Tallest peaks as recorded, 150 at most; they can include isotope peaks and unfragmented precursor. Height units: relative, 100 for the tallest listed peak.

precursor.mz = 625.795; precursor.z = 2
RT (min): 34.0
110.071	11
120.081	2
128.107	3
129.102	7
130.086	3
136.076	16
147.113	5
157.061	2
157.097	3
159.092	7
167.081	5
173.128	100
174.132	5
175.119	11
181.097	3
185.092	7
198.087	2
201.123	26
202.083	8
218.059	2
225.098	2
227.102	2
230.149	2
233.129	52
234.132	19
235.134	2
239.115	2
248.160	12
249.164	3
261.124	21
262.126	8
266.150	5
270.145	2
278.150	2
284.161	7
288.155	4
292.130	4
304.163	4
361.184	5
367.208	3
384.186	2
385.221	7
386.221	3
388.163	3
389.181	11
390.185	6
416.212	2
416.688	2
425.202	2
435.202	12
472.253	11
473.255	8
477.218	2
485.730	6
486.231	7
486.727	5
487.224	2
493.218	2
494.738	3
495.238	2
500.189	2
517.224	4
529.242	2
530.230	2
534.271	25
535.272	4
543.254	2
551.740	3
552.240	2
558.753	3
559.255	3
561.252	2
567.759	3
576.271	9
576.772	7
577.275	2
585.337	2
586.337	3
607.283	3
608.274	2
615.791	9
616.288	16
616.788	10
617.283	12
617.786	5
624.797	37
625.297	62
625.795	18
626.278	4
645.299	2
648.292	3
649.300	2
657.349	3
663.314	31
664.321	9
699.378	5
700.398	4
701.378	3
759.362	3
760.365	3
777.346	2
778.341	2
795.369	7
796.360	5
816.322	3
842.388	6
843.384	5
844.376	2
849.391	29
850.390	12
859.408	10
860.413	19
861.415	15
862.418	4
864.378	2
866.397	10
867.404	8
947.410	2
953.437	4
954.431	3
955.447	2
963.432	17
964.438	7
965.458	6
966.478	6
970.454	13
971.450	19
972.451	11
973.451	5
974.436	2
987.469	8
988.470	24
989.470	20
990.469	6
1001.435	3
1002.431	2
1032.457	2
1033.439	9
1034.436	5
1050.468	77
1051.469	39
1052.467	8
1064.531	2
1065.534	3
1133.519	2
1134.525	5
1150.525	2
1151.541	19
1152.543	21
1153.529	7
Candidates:
1. SISNWEVMER, 0.99
Mods: none | Elemental formula: C53H83N15O18S | Intensity explained: 38% | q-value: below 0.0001 | Protein: A-kinase anchor protein 17A (AKAP17A, Q02040) | Residues: 45-54
Fragment matches: y1 175.119, y2 304.163, y3 435.202, y4 534.271, y5 663.314, y6 849.391, y6++ 425.202, y7 963.432, y8 1050.468, b2 201.123, b3 288.155, y5-H2O 645.299, y6-NH3++ 416.688, y8-H2O 1032.457, y8-NH3 1033.439, y8-NH3++ 517.224, b3-H2O 270.145, b4-H2O 384.186, a2 173.128, precursor-NH3++ 617.283, precursor++ 625.795, int. SN 202.083, int. SNW 388.163, int. NWEV 529.242, imm. W 159.092, a2 13C 174.132, y4 13C 535.272, precursor-NH3++ 13C 617.786, y5 13C 664.321, y6 13C 850.390, y7 13C 964.438, y8-NH3 13C 1034.436, y8 13C 1051.469, y8 13C2 1052.467

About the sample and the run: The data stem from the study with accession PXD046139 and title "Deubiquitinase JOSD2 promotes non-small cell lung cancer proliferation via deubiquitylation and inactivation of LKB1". Sample origin: Homo sapiens. Recorded for this sample: material: cell lysate affinity pull-down. Proteins were digested with trypsin. Spectra were acquired by HCD fragmentation; the instrument was Q Exactive Plus.